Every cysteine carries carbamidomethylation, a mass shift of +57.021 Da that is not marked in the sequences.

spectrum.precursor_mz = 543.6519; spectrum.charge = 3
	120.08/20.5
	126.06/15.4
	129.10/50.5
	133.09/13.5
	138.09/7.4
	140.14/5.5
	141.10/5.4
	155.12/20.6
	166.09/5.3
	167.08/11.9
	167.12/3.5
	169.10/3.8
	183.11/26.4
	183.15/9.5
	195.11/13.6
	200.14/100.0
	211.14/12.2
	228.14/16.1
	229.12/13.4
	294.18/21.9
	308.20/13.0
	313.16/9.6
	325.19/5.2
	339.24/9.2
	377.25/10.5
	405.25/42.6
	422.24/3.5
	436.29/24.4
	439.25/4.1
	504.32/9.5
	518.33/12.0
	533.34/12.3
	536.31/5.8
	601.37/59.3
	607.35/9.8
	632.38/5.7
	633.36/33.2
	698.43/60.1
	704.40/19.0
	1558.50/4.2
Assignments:
- 166.09: y1
- 294.18: y2
- 504.32: y4
- 601.37: y5
- 698.43: y6
- 228.14: b2
- 325.19: b3
- 422.24: b4
- 632.38: b6
- 200.14: a2
- 141.10: int. AP-CO
- 167.12: int. PP-CO
- 169.10: int. AP
- 183.15: int. LP-CO
- 195.11: int. PP
- 211.14: int. LP
- 229.12: int. LD
- 308.20: int. LPP
- 339.24: int. PLK
- 405.25: int. LPPP
- 436.29: int. PPLK
- 439.25: int. PILD
- 518.33: int. PPPIL
- 533.34: int. PPPLK
- 536.31: int. PPILD
- 607.35: int. PPILDA
- 633.36: int. PPPILD
- 120.08: imm(F)
Peptide matches:
- NLPPPILDAPPPLKF (0.99)
Elemental formula: C80H125N17O19
Theoretical neutral mass: 1627.9338 Da
Precursor error: +0.1 ppm
Share of listed intensity explained: 73%
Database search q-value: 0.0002
Protein's organism: Verticillium dahliae
Precursor neutral mass: 1627.934 Da

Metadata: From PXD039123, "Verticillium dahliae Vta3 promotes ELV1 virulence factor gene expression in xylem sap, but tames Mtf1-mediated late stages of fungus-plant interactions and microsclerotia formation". The sample was obtained from Verticillium dahliae JR2. Recorded for this sample: strain: JR2; material: mycelium; medium: potato dextrose medium; time: 5 days growth; extract: GFP-Trap pull-down eluate. Proteolytic enzyme: trypsin. The data come from Q Exactive HF. The peak lists were processed by MaxQuant, which moves fragments of known charge to their 1+ m/z.